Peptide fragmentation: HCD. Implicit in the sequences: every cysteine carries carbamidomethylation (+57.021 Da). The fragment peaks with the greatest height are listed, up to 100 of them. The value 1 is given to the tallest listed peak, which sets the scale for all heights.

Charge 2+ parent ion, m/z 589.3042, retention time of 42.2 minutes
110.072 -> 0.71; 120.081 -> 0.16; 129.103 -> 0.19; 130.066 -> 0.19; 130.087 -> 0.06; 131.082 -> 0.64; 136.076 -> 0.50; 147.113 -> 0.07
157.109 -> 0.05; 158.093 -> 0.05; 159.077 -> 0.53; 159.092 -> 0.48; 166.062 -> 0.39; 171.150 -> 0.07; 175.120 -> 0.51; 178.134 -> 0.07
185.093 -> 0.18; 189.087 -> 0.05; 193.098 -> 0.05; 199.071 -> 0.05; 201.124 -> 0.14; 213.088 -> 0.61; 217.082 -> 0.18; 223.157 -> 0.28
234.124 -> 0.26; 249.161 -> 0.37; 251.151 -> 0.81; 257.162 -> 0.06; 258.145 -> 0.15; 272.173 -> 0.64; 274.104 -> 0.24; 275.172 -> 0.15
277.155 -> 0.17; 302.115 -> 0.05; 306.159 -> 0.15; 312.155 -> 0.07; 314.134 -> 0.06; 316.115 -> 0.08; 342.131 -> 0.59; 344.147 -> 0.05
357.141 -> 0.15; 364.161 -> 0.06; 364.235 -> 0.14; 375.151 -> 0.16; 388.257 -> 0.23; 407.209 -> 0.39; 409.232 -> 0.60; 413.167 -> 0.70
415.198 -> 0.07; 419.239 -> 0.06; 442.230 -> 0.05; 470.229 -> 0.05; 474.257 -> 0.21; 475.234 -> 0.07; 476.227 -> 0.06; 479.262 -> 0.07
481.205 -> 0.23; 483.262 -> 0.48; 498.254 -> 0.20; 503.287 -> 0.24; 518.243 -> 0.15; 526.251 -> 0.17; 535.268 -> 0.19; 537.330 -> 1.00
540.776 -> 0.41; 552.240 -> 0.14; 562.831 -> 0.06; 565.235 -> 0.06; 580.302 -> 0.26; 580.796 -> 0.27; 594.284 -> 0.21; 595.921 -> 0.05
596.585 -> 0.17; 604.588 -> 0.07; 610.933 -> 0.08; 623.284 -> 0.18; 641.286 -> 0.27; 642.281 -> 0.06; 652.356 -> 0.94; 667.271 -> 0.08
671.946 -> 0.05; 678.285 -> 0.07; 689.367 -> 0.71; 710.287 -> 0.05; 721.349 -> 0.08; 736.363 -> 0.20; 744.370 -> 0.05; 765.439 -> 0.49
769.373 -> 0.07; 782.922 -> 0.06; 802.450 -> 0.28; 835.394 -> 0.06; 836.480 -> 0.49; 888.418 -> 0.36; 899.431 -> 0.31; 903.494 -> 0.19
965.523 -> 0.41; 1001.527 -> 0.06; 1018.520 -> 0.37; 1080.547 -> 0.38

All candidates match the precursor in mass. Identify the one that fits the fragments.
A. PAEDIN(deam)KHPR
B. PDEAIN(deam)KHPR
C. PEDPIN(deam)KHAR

Pick B, PDEAIN(deam)KHPR.

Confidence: confident, 99%
Peak assignments: imm H 110.072, y1-18 157.109, y1-17 158.093, y1 175.120, a2 185.093, b2 213.088, y2 272.173, a3 314.134, DEA internal 316.115, b3 342.131, y3 409.232, b4 413.167, y8-18(2+) 474.257, y8(2+) 483.262, a5 498.254, b5 526.251, y4 537.330, y9(2+) 540.776, precursor-18(2+) 580.302, precursor-17(2+) 580.796, b6 641.286, y5 652.356, y6 765.439, b7 769.373, y7 836.480, b8-18 888.418, y8 965.523, y9 1080.547